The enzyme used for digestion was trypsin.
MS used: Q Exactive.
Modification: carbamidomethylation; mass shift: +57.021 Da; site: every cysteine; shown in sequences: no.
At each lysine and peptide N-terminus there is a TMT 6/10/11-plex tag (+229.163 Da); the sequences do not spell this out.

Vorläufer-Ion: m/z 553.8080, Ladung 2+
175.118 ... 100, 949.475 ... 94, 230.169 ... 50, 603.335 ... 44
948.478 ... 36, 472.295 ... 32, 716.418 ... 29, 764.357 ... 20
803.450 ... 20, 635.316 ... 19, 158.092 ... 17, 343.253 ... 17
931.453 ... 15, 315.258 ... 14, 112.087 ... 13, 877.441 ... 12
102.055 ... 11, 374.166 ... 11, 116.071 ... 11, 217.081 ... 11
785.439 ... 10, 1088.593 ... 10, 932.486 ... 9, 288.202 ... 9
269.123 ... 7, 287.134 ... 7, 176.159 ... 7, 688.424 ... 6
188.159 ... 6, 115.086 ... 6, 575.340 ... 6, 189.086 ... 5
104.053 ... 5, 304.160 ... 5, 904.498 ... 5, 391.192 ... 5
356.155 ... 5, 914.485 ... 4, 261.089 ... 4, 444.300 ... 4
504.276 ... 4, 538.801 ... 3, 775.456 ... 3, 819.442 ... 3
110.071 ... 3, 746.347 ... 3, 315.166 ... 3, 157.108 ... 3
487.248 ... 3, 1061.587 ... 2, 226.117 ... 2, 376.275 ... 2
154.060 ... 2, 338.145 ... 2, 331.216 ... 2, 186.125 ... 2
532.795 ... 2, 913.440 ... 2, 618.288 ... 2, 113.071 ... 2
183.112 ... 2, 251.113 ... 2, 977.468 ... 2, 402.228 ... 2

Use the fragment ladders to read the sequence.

For the precursor at m/z 553.8080 in charge state 2+, the neutral mass is 1105.601 Da.

y series, reading in from the C-terminus, initial value water plus a proton (19.018):
y1 175.118: +156.100 = R
y2 304.160: +129.042 = E
y3 391.192: +87.032 = S
y4 504.276: +113.084 = L/I
y5 635.316: +131.040 = M
y6 764.357: +129.041 = E
Remaining mass between the last y ion and MH+: 342.25 = L/I with the terminal +229.16

b ions, from the N-terminus, starting at a proton (1.007):
b1 343.253: +342.246 = L/I with the terminal +229.16
b2 472.295: +129.042 = E
b3 603.335: +131.040 = M
b4 716.418: +113.083 = L/I
b5 803.450: +87.032 = S
b6 932.486: +129.036 = E
From the last b ion to the whole peptide (MH+ - H2O): 156.11 = R

Assigned peptide IEMLSER, theoretical mass 1105.600 Da. The steps do not tell L from I, so the letters chosen there are not shown by the ladders.

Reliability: firm
What each peak is: Imm-E 102.055, Imm-M 104.053, Imm-R-NH3 112.087, y1-H2O 157.108, y1-NH3 158.092, y1 175.118, internal SE-CO 189.086, internal SE 217.081, cleaved tag 230.169, internal EM 261.089, y2-NH3 287.134, y2 304.160, a1 315.258, b1 343.253, y3-NH3 374.166, y3 391.192, a2 444.300, b2 472.295, y4-NH3 487.248, y4 504.276, a3 575.340, b3 603.335, y5-NH3 618.288, y5 635.316, a4 688.424, b4 716.418, y6-H2O 746.347, y6 764.357, a5 775.456, b5-H2O 785.439, b5 803.450, a6 904.498, b6-H2O 914.485, b6 932.486